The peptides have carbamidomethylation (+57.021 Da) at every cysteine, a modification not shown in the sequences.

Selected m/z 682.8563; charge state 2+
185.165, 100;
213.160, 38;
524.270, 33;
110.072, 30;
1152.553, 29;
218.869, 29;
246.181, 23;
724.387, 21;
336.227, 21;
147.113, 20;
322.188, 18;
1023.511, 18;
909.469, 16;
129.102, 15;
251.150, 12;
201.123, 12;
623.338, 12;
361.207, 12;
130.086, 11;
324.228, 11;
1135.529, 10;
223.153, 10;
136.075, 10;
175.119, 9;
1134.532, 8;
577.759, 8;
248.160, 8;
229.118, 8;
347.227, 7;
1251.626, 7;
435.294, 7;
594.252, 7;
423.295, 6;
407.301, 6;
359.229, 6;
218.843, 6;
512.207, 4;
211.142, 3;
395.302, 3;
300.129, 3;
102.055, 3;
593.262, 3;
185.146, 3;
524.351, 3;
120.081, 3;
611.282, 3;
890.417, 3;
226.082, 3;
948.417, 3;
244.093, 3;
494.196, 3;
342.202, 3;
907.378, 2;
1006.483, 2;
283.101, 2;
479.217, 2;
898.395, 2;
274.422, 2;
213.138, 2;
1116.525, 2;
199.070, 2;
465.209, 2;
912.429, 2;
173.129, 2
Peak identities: 102.055: imm(E), 129.102: y1-H2O, 130.086: y1-NH3, 136.075: imm(Y), 147.113: y1, 173.129: internal TV-CO, 185.165: a2, 201.123: internal TV, 213.160: b2, 226.082: internal EN-H2O, 229.118: internal VE, 244.093: internal EN, 246.181: y2, 300.129: internal NGQ, 342.202: b3, 361.207: y3, 479.217: internal TVYD, 524.270: y4, 623.338: y5, 724.387: y6, 909.469: y8, 1006.483: y9-NH3, 1023.511: y9, 1134.532: y10-H2O, 1135.529: y10-NH3, 1152.553: y10, 1251.626: y11
Peptide candidates:
1. IVENGQTVYDVK, 99%
Monoisotopic mass: 1363.6983 Da
Error: -0.2 ppm
Intensity explained: 62%
Cleavages seen: 10 of 11
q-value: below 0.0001
Precursor neutral mass: 1363.698 Da

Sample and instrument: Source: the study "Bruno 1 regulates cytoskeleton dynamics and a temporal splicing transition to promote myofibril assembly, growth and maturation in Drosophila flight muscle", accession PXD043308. The specimen is from Drosophila melanogaster. Sample details: material: flight muscle. Protease used: trypsin. Run on Q Exactive HF, fragmented with HCD.